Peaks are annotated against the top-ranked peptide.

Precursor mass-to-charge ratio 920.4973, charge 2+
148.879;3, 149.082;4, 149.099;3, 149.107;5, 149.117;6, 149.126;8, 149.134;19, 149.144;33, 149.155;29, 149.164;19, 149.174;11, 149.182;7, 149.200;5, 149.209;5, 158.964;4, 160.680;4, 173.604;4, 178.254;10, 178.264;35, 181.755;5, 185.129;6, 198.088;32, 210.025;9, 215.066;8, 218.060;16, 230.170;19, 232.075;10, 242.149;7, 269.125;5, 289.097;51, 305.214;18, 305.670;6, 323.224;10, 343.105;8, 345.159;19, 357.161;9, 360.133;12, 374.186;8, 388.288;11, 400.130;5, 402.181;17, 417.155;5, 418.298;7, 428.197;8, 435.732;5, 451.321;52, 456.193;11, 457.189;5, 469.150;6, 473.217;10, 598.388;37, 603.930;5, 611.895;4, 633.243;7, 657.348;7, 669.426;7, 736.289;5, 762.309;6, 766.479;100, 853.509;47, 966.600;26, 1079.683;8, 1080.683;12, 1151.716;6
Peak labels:
766.479 y4
451.321 y1
289.097 b3
853.509 y5
598.388 y2
966.600 y6
345.159 int(C(cam)AL)
305.214 tag ion
402.181 b4
218.060 b2
360.133 int(QC(cam)A)
473.217 int(C(cam)ALQ)
232.075 int(C(cam)A)
1079.683 y7
374.186 a4
669.426 y3
242.149 int(LQ)
185.129 int(AL)
Likeliest peptide: GC(cam)ALQC(cam)AILSPAFK(tmtpro), probability 0.99
Modified residues: carbamidomethylation on C2, carbamidomethylation on C6 and a TMTpro tag on K14
Formula: C75[13C]7H135N19[15N]2O22S2
Precursor error: +5.0 ppm
Intensity explained: 51%
Cleavages seen: 10 of 13
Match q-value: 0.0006
Precursor neutral mass: 1838.980 Da
Residues the ladder does not order: G1-C2, Q5-A7

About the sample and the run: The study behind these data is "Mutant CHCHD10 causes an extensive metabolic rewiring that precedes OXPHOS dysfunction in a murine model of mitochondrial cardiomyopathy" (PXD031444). The biological source of the sample is Mus musculus. Digest: trypsin. Data were collected with HCD fragmentation on Orbitrap Fusion Lumos.